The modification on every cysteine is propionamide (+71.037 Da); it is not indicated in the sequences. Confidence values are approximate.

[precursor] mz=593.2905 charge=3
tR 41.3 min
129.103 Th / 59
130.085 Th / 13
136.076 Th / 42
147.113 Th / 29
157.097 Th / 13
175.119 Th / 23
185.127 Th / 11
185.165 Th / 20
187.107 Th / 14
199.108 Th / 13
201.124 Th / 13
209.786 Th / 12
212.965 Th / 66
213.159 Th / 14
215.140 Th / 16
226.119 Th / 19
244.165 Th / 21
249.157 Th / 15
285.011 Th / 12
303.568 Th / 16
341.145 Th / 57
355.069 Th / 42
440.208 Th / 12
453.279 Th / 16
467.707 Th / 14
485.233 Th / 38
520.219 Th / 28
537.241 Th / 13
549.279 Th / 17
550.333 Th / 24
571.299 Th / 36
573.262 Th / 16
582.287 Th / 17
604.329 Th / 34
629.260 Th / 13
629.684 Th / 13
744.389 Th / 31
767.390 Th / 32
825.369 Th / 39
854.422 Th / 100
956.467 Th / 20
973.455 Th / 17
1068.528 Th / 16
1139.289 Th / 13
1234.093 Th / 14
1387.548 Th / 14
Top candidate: VGAQEPQDVSYENTLK
Certainty: almost certain
Modified residues: none | Molecular formula: C76H120N20O29 | Bond coverage: 9 of 15 | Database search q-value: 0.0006 | Protein's organism: Bos taurus | Observed mass: 1776.850 Da
Fragment matches:
129.103 a2
130.085 y1-NH3
136.076 immonium Y
147.113 y1
157.097 b2
341.145 internal PQD
485.233 b5
582.287 b6
604.329 y5
767.390 y6
825.369 b8
854.422 y7
1068.528 y9

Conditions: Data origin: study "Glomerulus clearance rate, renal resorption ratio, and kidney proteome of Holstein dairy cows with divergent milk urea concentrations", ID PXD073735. organism=Bos taurus. Experimental condition: strain: German Holstein; material: kidney cortex and medulla; medium: total mixed ration, 15% crude protein. Digestion was done with trypsin. The instrument in this experiment was Q Exactive HF.